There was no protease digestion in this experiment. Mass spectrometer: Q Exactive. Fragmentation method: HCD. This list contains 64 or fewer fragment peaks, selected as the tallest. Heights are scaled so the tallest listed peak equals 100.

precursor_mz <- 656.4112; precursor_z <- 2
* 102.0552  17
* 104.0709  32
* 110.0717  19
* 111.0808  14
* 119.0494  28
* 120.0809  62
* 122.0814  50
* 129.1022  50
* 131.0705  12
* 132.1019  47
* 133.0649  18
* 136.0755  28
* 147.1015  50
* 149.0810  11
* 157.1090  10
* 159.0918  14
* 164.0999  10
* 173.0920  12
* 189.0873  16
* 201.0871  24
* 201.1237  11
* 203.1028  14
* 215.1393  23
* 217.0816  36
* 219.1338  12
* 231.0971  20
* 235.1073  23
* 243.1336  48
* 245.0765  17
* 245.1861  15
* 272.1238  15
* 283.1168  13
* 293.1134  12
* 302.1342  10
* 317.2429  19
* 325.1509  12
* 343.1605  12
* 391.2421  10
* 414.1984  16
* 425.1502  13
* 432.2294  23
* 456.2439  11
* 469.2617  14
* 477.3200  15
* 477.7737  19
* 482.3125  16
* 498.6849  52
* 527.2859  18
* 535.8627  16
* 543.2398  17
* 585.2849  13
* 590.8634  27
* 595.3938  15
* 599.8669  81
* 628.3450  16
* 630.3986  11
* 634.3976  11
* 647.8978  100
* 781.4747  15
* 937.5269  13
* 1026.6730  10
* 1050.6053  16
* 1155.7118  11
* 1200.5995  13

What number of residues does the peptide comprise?
Residue count: 11.

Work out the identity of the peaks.
102.0552 = E immonium, 132.1019 = y1, 245.1861 = y2, 469.2617 = b8-17^2, 477.7737 = b8^2, 527.2859 = b4, 590.8634 = b10^2, 628.3450 = b5, 647.8978 = precursor-17^2, 937.5269 = b8-17, 1026.6730 = y9, 1050.6053 = b9-17, 1155.7118 = y10

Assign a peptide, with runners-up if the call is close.
REIQTAVRLLL [0.99]

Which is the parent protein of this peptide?
Histone H2B type 1-D (H2BC5, P58876), residues 93 to 103; it is shared, with other genes numbering 13.

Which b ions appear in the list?
b4, b5, b8 and b10.

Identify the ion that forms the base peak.
Ion: precursor-17^2. m/z: 647.8978. Corresponds to the whole peptide after loss of ammonia.